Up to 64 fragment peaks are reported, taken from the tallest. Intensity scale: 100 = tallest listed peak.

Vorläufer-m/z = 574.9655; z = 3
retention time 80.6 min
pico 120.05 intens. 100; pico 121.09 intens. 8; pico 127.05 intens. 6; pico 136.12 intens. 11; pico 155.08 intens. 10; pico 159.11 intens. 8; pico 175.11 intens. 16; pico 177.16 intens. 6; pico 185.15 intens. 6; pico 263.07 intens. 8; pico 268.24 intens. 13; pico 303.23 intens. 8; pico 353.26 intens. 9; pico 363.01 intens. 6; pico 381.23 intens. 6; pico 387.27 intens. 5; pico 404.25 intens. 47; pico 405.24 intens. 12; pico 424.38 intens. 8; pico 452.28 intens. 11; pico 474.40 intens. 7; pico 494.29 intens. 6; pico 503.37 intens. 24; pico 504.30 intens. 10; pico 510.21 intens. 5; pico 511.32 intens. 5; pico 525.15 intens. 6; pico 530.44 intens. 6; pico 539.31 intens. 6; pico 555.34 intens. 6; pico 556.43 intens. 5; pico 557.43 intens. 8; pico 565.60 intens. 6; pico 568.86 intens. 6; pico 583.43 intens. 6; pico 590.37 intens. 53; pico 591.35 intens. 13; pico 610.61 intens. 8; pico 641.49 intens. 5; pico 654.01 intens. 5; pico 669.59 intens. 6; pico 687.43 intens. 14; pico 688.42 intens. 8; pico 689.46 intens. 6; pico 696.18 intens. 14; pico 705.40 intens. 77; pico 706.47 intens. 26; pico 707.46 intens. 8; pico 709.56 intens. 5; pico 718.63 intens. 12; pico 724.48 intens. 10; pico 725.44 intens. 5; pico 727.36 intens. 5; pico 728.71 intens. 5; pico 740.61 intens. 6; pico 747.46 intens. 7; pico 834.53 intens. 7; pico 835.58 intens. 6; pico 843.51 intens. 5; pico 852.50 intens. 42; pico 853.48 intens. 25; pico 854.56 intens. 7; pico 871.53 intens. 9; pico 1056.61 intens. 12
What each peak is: y1 +R 175.11; y2 +Q 303.23; y3 +T 404.25; y4 +V 503.37; y5 +S 590.37; y6 +D 705.40; y7 +F 852.50; y9 +GF 1056.61; b2 +GP 155.08; b3 +L 268.24; b4 +L 381.23; b5 +A 452.28; b6 +S 539.31; b8 +QG 724.48; b9 +F 871.53; y3-NH3 387.27; y6-H2O 687.43; y7-H2O 834.53; a2 127.05; a5 424.38; a4 or y6²⁺ 353.26; immonium F 120.05; y3 13C 405.24; y4 13C 504.30; y5 13C 591.35; b8 13C 725.44; y7 13C 853.48
ID: GPLLASQGFFDSVTQR
How sure: 99%
Molecular formula: C77H119N21O24; Error: +0.6 ppm; Bond coverage: 14 of 15; From protein: Myosin head (Motor domain) domain-containing protein (TGME49_291020, S8F3J9); Protein positions: 1806-1821; Observed mass: 1721.875 Da; Residues whose order the peaks leave open: G1-P2

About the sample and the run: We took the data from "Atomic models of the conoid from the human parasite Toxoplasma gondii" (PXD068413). Sample: Toxoplasma gondii. Proteolytic enzyme: trypsin. The instrument was Orbitrap Eclipse. Low-resolution MS/MS; allow 0.5 m/z on fragment masses.